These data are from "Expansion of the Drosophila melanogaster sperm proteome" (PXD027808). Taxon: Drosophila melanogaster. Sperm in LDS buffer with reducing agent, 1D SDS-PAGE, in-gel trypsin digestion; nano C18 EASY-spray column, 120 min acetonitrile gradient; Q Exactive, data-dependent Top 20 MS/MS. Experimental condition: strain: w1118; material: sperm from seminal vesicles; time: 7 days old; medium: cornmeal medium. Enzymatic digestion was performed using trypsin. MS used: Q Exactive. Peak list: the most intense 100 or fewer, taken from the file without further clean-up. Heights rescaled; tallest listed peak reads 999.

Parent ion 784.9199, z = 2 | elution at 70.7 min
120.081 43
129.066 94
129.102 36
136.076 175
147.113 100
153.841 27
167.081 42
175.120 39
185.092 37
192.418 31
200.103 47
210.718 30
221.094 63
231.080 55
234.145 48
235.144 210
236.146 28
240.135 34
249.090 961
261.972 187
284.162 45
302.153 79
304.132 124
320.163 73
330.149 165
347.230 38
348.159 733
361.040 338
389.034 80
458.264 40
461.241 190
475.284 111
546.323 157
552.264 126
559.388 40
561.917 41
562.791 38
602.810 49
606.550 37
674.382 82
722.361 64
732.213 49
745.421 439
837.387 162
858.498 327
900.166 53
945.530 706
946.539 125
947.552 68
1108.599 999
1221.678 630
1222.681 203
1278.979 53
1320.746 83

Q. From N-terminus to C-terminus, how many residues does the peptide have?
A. It contains 14 residues.

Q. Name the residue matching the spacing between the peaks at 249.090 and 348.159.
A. A difference of 99.069 is observed; it matches valine (V), residue mass 99.068.

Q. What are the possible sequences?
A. M[+15.9949]TVLYSLAQAQLSK - 0.99

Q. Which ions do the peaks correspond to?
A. 129.102: y1-H2O | 136.076: imm Y | 147.113: y1 | 185.092: b2-CH4SO | 200.103: internal AQ | 221.094: a2 | 231.080: b2-H2O | 234.145: y2 | 249.090: b2 | 284.162: b3-CH4SO | 320.163: a3 | 330.149: b3-H2O | 347.230: y3 | 348.159: b3 | 458.264: y4-NH3 | 461.241: b4 | 475.284: y4 | 546.323: y5 | 674.382: y6 | 745.421: y7 | 858.498: y8 | 945.530: y9 | 946.539: y9 13C | 1108.599: y10 | 1221.678: y11 | 1222.681: y11 13C | 1320.746: y12

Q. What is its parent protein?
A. Dynein-1, subspecies f (Dhc98D, Q9VAV5), residues 2529 to 2542.

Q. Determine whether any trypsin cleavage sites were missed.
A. It has none.